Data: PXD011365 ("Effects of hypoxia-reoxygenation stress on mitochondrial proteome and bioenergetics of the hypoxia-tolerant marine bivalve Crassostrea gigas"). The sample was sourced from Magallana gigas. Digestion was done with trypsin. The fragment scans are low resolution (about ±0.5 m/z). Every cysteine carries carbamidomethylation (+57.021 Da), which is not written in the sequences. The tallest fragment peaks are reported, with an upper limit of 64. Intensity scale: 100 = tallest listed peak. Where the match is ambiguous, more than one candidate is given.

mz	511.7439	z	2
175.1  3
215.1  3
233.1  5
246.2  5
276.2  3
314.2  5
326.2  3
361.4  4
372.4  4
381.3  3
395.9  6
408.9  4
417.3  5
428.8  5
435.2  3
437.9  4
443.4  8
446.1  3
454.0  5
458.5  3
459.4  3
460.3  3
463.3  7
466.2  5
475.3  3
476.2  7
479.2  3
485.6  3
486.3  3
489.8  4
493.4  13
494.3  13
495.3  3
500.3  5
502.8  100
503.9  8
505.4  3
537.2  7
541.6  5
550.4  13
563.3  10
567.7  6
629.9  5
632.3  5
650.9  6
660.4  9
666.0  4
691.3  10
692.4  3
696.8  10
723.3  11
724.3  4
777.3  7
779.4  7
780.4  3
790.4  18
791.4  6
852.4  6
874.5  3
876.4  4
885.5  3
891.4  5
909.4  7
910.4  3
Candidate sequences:
1. MTVQSDDVK (confidence 99%)
PTMs: none | Precursor error: -1.7 ppm | Bond coverage: 7 of 8 | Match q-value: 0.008 | From protein: SEA domain-containing protein (A0A8W8IJL0) | Organism: Magallana gigas | Measured neutral mass: 1021.473 Da
Explained peaks: 502.8 is precursor-H2O++, 790.4 is y7+, 691.3 is y6+, 563.3 is y5+, 476.2 is y4+, 777.3 is b7+, 791.4 is y7+ iso1, 891.4 is y8+, 233.1 is b2+, 314.2 is b3-H2O+, 246.2 is y2+, 876.4 is b8+, 692.4 is y6+ iso1, 215.1 is b2-H2O+, 460.3 is b4+